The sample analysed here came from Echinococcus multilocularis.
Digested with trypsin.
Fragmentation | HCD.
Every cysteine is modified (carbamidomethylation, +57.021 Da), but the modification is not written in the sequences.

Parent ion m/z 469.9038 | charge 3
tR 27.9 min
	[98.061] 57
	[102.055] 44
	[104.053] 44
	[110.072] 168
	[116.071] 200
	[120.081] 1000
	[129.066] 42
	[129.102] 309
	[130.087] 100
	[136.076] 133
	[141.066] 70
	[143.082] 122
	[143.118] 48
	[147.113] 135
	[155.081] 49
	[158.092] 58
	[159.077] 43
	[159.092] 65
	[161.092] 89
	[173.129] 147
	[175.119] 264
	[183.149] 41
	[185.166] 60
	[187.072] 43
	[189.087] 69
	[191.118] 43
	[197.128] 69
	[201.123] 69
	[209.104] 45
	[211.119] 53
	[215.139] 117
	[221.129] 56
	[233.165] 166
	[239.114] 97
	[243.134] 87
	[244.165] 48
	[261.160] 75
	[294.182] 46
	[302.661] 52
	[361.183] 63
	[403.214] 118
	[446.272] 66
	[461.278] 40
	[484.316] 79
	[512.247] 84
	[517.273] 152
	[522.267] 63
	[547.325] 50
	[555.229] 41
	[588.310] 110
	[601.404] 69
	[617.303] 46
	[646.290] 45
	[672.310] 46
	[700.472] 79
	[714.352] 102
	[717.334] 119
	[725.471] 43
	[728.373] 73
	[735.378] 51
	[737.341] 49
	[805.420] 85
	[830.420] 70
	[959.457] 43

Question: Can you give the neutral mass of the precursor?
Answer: Take the m/z, subtract 1.00728, multiply what remains by 3, and you get 1406.690 Da.

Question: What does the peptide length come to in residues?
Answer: 12 residues long.

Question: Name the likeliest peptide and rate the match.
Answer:
1) STFLEIACHTTK, probability 95%

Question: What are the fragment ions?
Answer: 102.055 imm. E, 110.072 imm. H, 116.071 y2-NH3^2+, 120.081 imm. F, 129.102 y1-H2O, 130.087 y1-NH3, 147.113 y1, 161.092 a2, 189.087 b2, 646.290 y5, 717.334 y6, 830.420 y7, 959.457 y8

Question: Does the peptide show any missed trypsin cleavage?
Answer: None present.

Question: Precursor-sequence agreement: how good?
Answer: Theoretical m/z 469.9027; mass error +2.2 ppm.